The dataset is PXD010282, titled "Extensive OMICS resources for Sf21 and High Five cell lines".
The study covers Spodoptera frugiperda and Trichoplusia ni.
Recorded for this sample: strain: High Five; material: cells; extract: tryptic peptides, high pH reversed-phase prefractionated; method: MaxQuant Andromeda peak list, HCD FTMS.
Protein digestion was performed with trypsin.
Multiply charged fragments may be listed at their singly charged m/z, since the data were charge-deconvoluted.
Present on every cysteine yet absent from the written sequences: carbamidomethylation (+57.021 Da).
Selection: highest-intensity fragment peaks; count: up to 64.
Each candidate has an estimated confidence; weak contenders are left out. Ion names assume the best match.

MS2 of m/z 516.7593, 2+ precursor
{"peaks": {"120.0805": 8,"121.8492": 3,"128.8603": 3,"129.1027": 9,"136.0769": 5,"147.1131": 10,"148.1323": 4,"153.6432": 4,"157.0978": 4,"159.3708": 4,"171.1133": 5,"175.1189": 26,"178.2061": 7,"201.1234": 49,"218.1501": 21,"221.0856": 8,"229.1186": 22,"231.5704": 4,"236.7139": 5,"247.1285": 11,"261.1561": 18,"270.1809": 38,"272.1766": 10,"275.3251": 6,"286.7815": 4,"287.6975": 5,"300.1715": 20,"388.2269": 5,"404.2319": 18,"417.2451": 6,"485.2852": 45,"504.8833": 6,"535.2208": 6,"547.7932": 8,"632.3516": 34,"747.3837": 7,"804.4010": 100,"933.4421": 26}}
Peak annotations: F immonium at 120.08; int. GV-CO at 129.10; int. GV at 157.10; y1 at 175.12; a2 at 201.12; b2 at 229.12; y4 at 388.23; y5 at 485.29; y6 at 632.35; y7 at 747.38; y8 at 804.40; y9 at 933.44
Peptide matches:
1. VEGDFPGGVR | very high, 99%
Mods: none
Molecular formula: C45H69N13O15
Calculated monoisotopic mass: 1031.5036 Da
Explained intensity: 58%
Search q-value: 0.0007
Residues whose order the peaks leave open: G7-V9